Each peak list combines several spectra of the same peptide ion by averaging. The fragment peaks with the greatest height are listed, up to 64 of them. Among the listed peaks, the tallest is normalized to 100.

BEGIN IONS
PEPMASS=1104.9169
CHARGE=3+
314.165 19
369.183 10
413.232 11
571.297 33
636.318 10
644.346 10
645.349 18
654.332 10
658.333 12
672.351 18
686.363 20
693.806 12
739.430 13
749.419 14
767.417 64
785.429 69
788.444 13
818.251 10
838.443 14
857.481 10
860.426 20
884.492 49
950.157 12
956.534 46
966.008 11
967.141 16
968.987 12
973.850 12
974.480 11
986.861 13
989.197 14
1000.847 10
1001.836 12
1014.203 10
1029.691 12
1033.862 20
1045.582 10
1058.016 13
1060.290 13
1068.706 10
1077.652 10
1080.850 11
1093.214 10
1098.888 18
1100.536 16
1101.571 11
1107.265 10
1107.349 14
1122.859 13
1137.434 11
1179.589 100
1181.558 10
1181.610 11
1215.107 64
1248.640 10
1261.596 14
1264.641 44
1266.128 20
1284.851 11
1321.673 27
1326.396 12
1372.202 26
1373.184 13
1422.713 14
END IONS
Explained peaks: 956.534 y9 | 749.419 y13^2+ | 1179.589 y21^2+ | 1215.107 y22^2+ | 1264.641 y23^2+ | 314.165 b3 | 413.232 b4 | 571.297 b6 | 672.351 b7 | 785.429 b8 | 884.492 b9 | 654.332 b7-H2O | 767.417 b8-H2O | 644.346 a7 | 1098.888 parent-H2O^3+
Possible peptides:
  VDVVGTTLVAPSEDTPHPELWLSNLDLAVPK: 0.90
Mods: none
Chemical formula: C150H238N36O48
Calculated mass: 3311.7289 Da
Bond coverage: 9 of 30

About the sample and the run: The sample was obtained from Zea mays. Peptide fragmentation: CID.